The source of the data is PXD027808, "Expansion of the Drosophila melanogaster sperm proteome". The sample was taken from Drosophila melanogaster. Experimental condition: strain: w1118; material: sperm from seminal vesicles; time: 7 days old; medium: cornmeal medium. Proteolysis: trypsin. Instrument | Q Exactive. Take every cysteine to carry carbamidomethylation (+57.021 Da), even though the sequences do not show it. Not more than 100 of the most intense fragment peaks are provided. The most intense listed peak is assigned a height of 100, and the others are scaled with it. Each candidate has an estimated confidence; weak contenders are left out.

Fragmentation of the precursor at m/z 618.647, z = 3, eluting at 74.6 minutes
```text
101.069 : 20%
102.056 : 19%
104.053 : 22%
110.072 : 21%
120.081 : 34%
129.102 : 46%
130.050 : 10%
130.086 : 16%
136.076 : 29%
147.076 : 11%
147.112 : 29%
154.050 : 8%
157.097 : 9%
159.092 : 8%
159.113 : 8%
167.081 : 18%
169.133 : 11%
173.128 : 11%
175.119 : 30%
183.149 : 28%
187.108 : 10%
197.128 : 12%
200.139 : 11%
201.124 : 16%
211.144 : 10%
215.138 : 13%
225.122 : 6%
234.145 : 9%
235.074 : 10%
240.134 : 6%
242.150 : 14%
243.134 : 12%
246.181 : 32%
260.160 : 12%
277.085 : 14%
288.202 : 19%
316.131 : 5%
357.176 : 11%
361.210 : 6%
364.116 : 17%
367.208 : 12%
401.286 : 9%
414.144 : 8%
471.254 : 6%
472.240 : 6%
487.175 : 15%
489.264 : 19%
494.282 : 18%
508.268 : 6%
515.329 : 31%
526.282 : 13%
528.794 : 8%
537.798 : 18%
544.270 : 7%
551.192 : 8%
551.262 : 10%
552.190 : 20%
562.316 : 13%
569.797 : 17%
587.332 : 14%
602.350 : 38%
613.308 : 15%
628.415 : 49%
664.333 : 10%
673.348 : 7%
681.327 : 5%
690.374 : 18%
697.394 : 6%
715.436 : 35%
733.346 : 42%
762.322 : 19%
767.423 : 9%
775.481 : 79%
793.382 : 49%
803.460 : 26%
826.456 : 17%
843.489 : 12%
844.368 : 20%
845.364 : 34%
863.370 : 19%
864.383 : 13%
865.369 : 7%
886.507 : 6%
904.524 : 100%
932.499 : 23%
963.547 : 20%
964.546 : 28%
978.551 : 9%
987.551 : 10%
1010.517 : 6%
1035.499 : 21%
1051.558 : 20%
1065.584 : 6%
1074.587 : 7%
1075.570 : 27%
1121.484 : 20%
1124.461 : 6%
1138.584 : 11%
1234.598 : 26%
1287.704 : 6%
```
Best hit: QMGDHPITMQLIQDVK
Estimated confidence: 99%
Modified residues: none
Molecular formula: C79H132N22O25S2
Cleavages seen: 8 of 15
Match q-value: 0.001
From protein: Dynein axonemal heavy chain 7 (Dhc36C, A0A6H2EJG3)
Species: Drosophila melanogaster
Order not shown by the fragments: Q1-I7, T8-M9
Annotation:
147.112: y1
246.181: y2
361.210: y3
489.264: y4
602.350: y5
715.436: y6
843.489: y7
1075.570: y9
129.102: y1-H2O
130.086: y1-NH3
471.254: y4-H2O
472.240: y4-NH3
826.456: y7-NH3
414.144: b4-H2O
552.190: b5-NH3
762.322: b7-NH3
863.370: b8-NH3
1121.484: b10-H2O
357.176: internal-IQD
104.053: Imm-M
110.072: Imm-H